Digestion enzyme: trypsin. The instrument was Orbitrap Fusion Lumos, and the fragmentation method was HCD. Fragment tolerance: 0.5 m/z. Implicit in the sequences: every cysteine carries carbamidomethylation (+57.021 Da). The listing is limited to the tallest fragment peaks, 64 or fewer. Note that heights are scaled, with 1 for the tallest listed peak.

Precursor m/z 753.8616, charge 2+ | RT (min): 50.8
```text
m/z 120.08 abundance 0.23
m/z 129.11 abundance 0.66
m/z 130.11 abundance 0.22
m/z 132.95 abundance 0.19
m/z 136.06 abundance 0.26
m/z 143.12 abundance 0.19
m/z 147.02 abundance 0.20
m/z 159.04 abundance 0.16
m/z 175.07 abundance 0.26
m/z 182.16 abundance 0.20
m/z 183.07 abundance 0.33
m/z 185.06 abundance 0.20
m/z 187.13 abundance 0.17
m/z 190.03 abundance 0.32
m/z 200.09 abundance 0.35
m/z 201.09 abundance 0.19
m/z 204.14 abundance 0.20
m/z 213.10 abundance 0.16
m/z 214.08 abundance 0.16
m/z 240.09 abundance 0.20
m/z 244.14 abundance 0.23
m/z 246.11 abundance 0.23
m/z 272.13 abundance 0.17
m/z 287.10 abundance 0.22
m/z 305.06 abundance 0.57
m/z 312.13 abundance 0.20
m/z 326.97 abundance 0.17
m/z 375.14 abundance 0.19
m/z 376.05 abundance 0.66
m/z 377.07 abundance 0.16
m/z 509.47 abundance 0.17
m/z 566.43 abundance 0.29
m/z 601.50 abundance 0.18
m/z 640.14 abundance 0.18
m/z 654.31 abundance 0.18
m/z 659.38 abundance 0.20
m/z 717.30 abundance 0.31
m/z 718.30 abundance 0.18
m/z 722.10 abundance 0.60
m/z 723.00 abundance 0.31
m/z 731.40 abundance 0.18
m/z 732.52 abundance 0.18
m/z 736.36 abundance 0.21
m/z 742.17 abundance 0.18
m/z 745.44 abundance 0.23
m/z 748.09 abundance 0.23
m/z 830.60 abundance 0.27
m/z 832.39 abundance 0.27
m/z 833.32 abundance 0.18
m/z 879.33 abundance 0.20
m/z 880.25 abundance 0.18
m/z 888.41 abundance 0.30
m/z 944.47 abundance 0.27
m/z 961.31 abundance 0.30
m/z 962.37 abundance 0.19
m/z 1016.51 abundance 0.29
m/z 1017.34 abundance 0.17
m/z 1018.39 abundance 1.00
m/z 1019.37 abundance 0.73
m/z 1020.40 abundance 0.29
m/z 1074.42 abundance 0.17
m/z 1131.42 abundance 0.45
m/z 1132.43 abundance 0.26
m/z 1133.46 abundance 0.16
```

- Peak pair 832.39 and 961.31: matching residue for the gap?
  The spacing comes out at 128.92. That corresponds to glutamate (E), residue mass 129.04.

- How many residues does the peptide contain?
  The peptide is 13 residues long.

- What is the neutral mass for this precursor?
  1505.709 Da. Working: subtract the proton mass 1.00728 from the m/z, then multiply by 2.

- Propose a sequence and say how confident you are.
  - [Acetyl]-M[Oxidation]DALGEDTLKEAR (0.99)

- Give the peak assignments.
  175.07  y1
190.03  b1
246.11  y2
287.10  b2-18
305.06  b2
375.14  y3
376.05  b3
377.07  b3 M+1
566.43  y10^2
659.38  y12^2
717.30  y6
718.30  y6 M+1
832.39  y7
833.32  y7 M+1
944.47  y8-17
961.31  y8
962.37  y8 M+1
1018.39  y9
1019.37  y9 M+1
1131.42  y10

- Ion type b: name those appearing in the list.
  b1, b2 and b3.

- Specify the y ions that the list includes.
  y1, y2, y3, y6, y7, y8, y9, y10 and y12.